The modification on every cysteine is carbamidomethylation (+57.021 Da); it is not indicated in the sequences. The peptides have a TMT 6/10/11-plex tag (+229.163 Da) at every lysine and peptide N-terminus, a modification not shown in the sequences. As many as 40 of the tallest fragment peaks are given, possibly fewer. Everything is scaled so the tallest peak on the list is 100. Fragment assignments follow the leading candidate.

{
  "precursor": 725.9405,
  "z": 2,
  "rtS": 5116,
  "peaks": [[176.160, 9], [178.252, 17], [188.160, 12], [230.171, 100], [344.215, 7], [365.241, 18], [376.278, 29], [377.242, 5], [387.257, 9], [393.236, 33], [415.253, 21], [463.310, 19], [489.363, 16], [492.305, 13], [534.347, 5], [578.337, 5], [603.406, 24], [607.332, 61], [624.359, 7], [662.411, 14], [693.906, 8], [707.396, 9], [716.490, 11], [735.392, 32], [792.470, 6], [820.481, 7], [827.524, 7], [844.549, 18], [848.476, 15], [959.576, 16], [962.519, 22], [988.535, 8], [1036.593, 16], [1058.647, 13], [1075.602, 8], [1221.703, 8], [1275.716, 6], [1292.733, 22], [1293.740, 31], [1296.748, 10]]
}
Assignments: 376.278 (y(1) +K) | 489.363 (y(2) +L) | 603.406 (y(3) +N) | 716.490 (y(4) +I) | 844.549 (y(5) +Q) | 959.576 (y(6) +D) | 1058.647 (y(7) +V) | 393.236 (b(1) +Y) | 492.305 (b(2) +V) | 607.332 (b(3) +D) | 735.392 (b(4) +Q) | 848.476 (b(5) +I) | 962.519 (b(6) +N) | 1075.602 (b(7) +L) | 827.524 (y(5)-NH3) | 365.241 (a(1)) | 707.396 (a(4)) | 820.481 (a(5)) | 230.171 (tag ion)
Best hit: YVDQINLK
Match confidence: firm, 99%
Alternatives: none found
Molecular formula: C61[13C]8H113N13[15N]2O18
Calculated monoisotopic mass: 1449.8597 Da
Mass error: +4.6 ppm
Intensity explained: 65%
Cleavages seen: 7 of 7
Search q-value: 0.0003
Protein's organism: Desulfitobacterium hafniense
Precursor neutral mass: 1449.866 Da

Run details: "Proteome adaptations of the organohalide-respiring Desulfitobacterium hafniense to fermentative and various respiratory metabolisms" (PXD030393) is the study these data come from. The sample derives from Desulfitobacterium hafniense DCB-2. Proteins were digested with trypsin. Measured on Orbitrap Fusion Lumos (HCD).